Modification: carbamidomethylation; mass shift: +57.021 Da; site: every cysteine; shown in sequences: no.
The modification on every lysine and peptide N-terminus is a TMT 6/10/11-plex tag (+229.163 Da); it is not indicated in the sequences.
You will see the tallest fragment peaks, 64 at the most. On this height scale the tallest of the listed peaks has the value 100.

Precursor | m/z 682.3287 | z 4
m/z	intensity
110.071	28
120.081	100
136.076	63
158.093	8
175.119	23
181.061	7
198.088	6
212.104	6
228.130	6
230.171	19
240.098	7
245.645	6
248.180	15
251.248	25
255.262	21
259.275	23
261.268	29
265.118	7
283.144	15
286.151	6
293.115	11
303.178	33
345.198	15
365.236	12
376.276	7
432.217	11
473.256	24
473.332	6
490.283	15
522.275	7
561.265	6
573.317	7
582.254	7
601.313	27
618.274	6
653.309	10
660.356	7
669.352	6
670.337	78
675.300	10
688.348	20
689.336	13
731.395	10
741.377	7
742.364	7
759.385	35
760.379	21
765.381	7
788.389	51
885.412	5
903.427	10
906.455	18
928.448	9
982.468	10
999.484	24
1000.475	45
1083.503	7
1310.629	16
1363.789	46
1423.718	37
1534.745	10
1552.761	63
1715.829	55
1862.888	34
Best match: EQQNAFYEILNM[Oxidation]PN[Deamidated]LNEEQR (0.40); or EQQN[Deamidated]AFYEILNM[Oxidation]PNLNEEQR (0.15); or EQ[Deamidated]QNAFYEILNM[Oxidation]PNLNEEQR (0.10); or EQQNAFYEILN[Deamidated]M[Oxidation]PNLNEEQR (0.10)
Peak labels (top candidate): 120.08 [imm(F)], 136.08 [imm(Y)], 158.09 [y1-17], 175.12 [y1], 230.17 [tag ion], 286.15 [y2-17], 303.18 [y2], 432.22 [y3], 561.27 [y4], 675.30 [y5], 788.39 [y6], 885.41 [y7-18], 903.43 [y7], 982.47 [y8-18], 999.48 [y16(2+)], 1000.48 [y8], 1083.50 [y9-64], 1310.63 [y11-64], 1423.72 [y12-64], 1552.76 [y13-64], 1715.83 [y14-64], 1862.89 [y15-64]

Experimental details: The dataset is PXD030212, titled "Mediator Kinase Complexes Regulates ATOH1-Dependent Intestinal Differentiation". Material from Mus musculus was analysed. Sample details: material: small intestinal organoids. Proteins were proteolysed with trypsin. Acquired on Orbitrap Exploris 480.